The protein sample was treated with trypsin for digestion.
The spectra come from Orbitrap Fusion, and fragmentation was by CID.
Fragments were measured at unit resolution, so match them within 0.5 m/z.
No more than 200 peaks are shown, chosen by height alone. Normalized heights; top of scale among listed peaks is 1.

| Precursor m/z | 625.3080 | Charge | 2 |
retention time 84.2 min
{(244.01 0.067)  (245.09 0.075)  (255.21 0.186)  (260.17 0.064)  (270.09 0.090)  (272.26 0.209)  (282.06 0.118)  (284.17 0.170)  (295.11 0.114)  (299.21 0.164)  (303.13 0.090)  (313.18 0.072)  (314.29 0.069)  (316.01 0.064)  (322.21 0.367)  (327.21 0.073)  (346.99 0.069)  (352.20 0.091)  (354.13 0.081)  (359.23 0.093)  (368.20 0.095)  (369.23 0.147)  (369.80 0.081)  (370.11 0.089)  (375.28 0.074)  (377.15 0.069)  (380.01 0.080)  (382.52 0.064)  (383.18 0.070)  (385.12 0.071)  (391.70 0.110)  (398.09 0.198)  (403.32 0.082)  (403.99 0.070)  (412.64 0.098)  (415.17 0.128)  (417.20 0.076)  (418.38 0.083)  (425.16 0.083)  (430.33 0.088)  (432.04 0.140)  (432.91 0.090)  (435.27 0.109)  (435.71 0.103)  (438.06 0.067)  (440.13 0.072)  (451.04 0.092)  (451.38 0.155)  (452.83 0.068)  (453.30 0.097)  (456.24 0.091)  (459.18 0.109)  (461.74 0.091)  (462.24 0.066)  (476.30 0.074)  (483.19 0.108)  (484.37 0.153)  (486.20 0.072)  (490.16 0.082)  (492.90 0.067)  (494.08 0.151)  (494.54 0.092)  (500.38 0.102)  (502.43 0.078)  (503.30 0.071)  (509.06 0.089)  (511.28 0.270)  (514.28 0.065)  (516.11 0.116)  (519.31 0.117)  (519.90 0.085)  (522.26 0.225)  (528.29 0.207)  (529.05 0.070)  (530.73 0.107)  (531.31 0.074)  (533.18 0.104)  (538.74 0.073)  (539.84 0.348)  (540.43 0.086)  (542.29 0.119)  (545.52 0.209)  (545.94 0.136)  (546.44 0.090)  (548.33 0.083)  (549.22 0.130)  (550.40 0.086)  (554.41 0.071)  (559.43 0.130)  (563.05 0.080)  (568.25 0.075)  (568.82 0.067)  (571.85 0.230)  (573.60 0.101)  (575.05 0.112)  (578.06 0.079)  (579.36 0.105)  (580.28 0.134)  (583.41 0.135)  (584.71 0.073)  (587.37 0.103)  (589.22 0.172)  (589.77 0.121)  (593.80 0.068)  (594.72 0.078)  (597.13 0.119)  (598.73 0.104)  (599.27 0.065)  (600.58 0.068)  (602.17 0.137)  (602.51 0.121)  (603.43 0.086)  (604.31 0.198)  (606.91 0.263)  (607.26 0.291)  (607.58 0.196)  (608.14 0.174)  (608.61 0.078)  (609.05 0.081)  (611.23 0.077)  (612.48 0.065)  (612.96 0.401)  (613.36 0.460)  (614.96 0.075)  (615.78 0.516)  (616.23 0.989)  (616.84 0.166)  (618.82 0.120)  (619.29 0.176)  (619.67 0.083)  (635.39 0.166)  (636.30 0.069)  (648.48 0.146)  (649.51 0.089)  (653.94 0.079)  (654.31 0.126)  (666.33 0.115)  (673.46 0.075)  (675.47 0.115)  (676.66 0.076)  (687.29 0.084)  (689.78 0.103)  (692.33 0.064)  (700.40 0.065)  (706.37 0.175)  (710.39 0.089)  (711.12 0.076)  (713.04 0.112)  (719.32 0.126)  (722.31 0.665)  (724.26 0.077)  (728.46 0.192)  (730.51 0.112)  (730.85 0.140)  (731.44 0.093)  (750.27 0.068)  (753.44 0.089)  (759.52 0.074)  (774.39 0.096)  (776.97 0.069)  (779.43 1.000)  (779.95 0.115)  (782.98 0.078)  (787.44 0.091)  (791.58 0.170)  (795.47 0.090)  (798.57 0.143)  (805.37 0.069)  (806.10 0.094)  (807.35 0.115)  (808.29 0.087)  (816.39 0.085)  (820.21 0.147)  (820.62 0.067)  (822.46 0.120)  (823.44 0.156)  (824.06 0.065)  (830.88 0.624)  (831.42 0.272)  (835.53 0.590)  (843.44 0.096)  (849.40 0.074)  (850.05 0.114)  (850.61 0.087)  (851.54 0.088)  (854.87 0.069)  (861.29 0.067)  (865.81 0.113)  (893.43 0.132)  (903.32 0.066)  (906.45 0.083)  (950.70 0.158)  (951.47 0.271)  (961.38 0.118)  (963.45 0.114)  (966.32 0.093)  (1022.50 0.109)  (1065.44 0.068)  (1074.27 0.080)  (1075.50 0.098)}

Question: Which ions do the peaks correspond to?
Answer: 270.09 [b3-NH3+]; 322.21 [y2+]; 327.21 [b4-NH3+]; 415.17 [b5+]; 511.28 [b6-NH3+]; 522.26 [y4+]; 528.29 [b6+]; 539.84 [y10++]; 616.23 [precursor-H2O++]; 635.39 [y5+]; 636.30 [y5+ 13C]; 700.40 [a8+]; 710.39 [b8-H2O+]; 722.31 [y6+]; 728.46 [b8+]; 835.53 [y7+]; 906.45 [y8+]; 1075.50 [b11+]

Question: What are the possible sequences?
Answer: NGDGALSLAEFR
Certainty: very high

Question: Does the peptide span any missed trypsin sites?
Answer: The peptide contains none.